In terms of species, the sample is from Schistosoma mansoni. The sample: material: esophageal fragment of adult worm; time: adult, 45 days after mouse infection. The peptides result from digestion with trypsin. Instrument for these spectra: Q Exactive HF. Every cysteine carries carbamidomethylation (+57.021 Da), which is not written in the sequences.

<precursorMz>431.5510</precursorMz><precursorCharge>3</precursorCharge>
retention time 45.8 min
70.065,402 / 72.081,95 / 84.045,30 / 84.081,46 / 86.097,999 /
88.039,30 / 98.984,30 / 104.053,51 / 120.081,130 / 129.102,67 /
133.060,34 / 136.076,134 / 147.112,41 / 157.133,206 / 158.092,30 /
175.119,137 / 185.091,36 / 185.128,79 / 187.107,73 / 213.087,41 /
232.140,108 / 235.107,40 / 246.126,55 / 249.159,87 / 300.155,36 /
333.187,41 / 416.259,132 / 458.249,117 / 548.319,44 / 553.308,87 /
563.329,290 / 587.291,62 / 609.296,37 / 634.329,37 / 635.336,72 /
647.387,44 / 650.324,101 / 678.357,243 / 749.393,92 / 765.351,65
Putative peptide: RAPIDMFEGTR (prob. 0.90)
Modified residues: none | Monoisotopic mass: 1291.6343 Da | Precursor error: -2.4 ppm | Matched intensity: 44% | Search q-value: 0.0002 | Order taken from the database: R1-D5, F7-E8, G9-T10
Annotated peaks:
* 70.065 = immonium P
* 84.045 = immonium E-H2O
* 86.097 = immonium L/I
* 88.039 = immonium D
* 104.053 = immonium M
* 120.081 = immonium F
* 158.092 = y1-NH3
* 175.119 = y1
* 333.187 = y3
* 553.308 = b5
* 609.296 = y5